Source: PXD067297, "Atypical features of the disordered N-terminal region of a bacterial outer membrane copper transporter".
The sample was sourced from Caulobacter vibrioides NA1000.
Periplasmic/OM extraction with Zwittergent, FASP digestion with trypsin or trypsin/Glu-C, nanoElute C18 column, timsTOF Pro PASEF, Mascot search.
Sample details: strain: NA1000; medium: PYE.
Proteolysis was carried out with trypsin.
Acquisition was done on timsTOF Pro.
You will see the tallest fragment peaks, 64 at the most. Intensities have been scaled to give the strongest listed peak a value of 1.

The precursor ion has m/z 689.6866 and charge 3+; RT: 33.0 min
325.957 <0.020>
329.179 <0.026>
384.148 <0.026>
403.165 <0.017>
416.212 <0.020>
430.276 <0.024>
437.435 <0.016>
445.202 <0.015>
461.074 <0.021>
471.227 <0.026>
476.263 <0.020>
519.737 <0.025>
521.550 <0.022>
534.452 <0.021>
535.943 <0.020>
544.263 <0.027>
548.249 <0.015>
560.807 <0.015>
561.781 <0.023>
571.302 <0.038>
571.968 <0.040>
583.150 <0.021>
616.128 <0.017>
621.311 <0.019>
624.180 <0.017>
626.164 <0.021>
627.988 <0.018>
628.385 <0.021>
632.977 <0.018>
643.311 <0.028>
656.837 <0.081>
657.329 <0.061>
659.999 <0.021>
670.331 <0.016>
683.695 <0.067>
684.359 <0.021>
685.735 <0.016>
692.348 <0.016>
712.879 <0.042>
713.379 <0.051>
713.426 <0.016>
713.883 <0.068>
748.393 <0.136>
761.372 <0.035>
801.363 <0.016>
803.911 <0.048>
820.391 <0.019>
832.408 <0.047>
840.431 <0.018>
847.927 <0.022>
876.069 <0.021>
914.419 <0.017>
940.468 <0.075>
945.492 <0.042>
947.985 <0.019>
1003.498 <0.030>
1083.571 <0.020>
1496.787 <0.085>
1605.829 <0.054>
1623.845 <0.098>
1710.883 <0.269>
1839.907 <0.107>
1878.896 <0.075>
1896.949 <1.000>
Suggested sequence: AVGESQAITQHLADTDALAR [high, 99%]
PTMs: none
Molecular formula: C86H143N27O32
Share of listed intensity explained: 68%
Backbone bonds with an ion: 10 of 19
Organism: Caulobacter vibrioides
Neutral mass: 2066.038 Da
Residues the ladder does not order: A1-V2, I8-H11, D14-D16, A17-R20
Peaks accounted for:
325.957 <0.020> = ?
329.179 <0.026> = ?
384.148 <0.026> = ?
403.165 <0.017> = ?
416.212 <0.020> = ?
430.276 <0.024> = y4
437.435 <0.016> = ?
445.202 <0.015> = ?
461.074 <0.021> = ?
471.227 <0.026> = ?
476.263 <0.020> = ?
519.737 <0.025> = ?
521.550 <0.022> = ?
534.452 <0.021> = ?
535.943 <0.020> = ?
544.263 <0.027> = ?
548.249 <0.015> = ?
560.807 <0.015> = ?
561.781 <0.023> = b11^2
571.302 <0.038> = ?
571.968 <0.040> = ?
583.150 <0.021> = ?
616.128 <0.017> = ?
621.311 <0.019> = ?
624.180 <0.017> = ?
626.164 <0.021> = ?
627.988 <0.018> = ?
628.385 <0.021> = ?
632.977 <0.018> = ?
643.311 <0.028> = b7
656.837 <0.081> = ?
657.329 <0.061> = ?
659.999 <0.021> = ?
670.331 <0.016> = ?
683.695 <0.067> = parent-H2O^3
684.359 <0.021> = ?
685.735 <0.016> = ?
692.348 <0.016> = ?
712.879 <0.042> = y13^2
713.379 <0.051> = y13^2 isotope
713.426 <0.016> = ?
713.883 <0.068> = y13^2 2nd isotope
748.393 <0.136> = y14^2
761.372 <0.035> = y7
801.363 <0.016> = ?
803.911 <0.048> = y15-NH3^2
820.391 <0.019> = ?
832.408 <0.047> = y8
840.431 <0.018> = ?
847.927 <0.022> = ?
876.069 <0.021> = ?
914.419 <0.017> = ?
940.468 <0.075> = y18-NH3^2
945.492 <0.042> = y9
947.985 <0.019> = ?
1003.498 <0.030> = ?
1083.571 <0.020> = ?
1496.787 <0.085> = ?
1605.829 <0.054> = y15-H2O
1623.845 <0.098> = y15
1710.883 <0.269> = y16
1839.907 <0.107> = y17
1878.896 <0.075> = y18-H2O
1896.949 <1.000> = y18